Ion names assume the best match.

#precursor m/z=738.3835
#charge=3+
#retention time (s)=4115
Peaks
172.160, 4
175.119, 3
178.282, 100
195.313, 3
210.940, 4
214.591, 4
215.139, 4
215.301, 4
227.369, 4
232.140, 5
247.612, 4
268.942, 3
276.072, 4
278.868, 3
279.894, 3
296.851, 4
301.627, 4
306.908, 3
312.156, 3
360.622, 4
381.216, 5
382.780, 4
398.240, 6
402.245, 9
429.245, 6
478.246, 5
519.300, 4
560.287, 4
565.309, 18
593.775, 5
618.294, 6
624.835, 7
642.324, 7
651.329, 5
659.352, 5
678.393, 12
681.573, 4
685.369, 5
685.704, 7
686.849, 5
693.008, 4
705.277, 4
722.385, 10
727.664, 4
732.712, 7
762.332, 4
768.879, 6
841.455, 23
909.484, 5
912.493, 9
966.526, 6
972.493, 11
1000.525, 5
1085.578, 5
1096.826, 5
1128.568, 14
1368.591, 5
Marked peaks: 175.119 y1 | 232.140 y2 | 402.245 y4 | 565.309 y5 | 642.324 b12-H2O++ | 651.329 b12++ | 678.393 y6 | 686.849 b13++ | 732.712 parent-NH3+++ | 841.455 b8 | 912.493 y8 | 972.493 b9 | 1085.578 b10 | 1128.568 y10
Assignment: EAIRNGVTMLDTAYIYGIGR (very high)
PTMs: none
Bonds covered: 10 of 19
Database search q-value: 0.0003
Protein: Aldo-keto reductase IolS (iolS, P46336)
Stretches of unproven order: E1-T8, D11-T12, G17-I18

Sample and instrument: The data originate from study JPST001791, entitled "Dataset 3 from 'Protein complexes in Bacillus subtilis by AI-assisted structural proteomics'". Origin (species): Bacillus subtilis subsp. subtilis str. 168. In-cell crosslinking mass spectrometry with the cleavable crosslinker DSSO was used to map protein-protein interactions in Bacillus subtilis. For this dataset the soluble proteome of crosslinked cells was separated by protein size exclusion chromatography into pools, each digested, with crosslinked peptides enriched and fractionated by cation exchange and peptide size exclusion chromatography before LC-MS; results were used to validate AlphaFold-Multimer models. Sample conditions: strain: 168; material: cells, soluble proteome; treatment: in-cell crosslinking with DSSO; extract: crosslinked peptides enriched by cation exchange and size exclusion chromatography. Protease: trypsin. Instrument used: Orbitrap Fusion Lumos.